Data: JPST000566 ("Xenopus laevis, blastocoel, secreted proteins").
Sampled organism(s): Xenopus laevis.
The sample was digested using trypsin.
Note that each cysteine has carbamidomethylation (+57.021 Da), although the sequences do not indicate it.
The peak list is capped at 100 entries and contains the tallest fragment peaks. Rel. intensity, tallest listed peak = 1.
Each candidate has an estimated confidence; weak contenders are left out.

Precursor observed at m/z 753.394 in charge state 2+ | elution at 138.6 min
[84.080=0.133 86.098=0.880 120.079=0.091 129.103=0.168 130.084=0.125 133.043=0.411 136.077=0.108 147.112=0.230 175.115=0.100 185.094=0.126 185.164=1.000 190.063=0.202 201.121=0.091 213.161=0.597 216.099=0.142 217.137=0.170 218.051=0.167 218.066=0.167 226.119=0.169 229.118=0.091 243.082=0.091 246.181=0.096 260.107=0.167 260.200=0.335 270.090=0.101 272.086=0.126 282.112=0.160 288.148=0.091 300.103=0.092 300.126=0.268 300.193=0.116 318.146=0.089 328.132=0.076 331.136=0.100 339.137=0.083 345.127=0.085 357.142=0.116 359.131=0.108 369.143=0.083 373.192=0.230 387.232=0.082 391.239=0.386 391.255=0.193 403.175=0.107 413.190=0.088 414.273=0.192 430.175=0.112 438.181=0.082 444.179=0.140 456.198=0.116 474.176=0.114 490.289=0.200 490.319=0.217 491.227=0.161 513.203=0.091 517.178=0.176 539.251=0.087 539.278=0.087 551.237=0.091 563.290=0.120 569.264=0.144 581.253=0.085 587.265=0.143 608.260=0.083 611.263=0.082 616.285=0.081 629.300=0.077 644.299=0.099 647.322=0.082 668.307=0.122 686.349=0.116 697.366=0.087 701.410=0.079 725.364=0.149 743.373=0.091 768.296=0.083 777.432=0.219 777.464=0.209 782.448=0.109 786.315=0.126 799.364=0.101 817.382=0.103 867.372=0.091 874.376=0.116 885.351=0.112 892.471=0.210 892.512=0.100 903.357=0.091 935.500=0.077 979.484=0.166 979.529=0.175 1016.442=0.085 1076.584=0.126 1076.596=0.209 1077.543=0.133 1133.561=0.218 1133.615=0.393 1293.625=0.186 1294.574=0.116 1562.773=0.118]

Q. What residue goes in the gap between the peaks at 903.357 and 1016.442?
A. Between the peaks lies a gap of 113.085, matching leucine or isoleucine (L/I), for which the residue mass is 113.084.

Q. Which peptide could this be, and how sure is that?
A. IVCGPSDSSLVMLK
Assignment confidence: 0.99
Other candidates: -

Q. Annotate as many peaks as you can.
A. y1+ (147.112), y2+ (260.200), y3+ (391.239), y4+ (490.319), y7+ (777.464), y8+ (892.471), y9+ (979.529), y10+ (1076.584), y11+ (1133.561), y12+ (1293.625), y12++ (647.322), b2+ (213.161), b3+ (373.192), b9+ (903.357), b10+ (1016.442), y1-H2O+ (129.103), y1-NH3+ (130.084), b9-H2O+ (885.351), a2+ (185.164), PSD-H2O internal (282.112), PSD internal (300.126), SLV internal (300.193), GPSD internal (357.142), SSLV internal (387.232), PSDSSL internal (587.265), immonium K-NH3 (84.080), immonium L/I (86.098), immonium C(cam) (133.043)

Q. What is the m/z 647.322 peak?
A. You are looking at y12++ at m/z 647.322, which corresponds to the last 12 residues (CGPSDSSLVMLK), charge 2+.